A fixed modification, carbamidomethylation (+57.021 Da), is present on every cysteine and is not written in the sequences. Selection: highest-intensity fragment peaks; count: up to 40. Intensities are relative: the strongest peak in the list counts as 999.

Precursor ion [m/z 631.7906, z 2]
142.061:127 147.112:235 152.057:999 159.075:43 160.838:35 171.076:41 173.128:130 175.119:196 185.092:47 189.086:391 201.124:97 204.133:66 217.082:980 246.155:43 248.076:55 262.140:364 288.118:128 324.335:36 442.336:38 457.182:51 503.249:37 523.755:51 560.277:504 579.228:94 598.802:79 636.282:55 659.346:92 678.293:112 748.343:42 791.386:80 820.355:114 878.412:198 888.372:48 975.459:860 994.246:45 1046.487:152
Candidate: SEAPSIVDSN(deam)DK
Confidence: 0.98
Monoisotopic mass: 1261.5674 Da | Precursor mass error: -0.6 ppm | Protein match: Mediator of RNA polymerase II transcription subunit 12 (dpy-22, Q20497) | Species: Caenorhabditis elegans | Neutral mass: 1261.567 Da
Fragment matches:
142.061 127 ?
147.112 235 y1
152.057 999 ?
159.075 43 ?
160.838 35 ?
171.076 41 ?
173.128 130 internal SI-CO
175.119 196 ?
185.092 47 internal PS
189.086 391 a2
201.124 97 internal SI
204.133 66 ?
217.082 980 b2
246.155 43 ?
248.076 55 ?
262.140 364 y2
288.118 128 b3
324.335 36 ?
442.336 38 ?
457.182 51 ?
503.249 37 ?
523.755 51 y10++
560.277 504 ?
579.228 94 y5
598.802 79 ?
636.282 55 ?
659.346 92 ?
678.293 112 y6
748.343 42 ?
791.386 80 y7
820.355 114 ?
878.412 198 y8
888.372 48 ?
975.459 860 y9
994.246 45 ?
1046.487 152 y10

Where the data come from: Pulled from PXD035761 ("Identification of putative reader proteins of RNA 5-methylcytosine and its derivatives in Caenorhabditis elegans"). The sample analysed here came from Caenorhabditis elegans. Recorded for this sample: material: whole worm lysate, RNA bait pulldown; time: gravid adult; medium: NGM plates with E. coli HB101. Proteins were digested with trypsin. Mass spectrometer used: Q Exactive. Charge deconvolution was applied to those fragments whose charge was readable.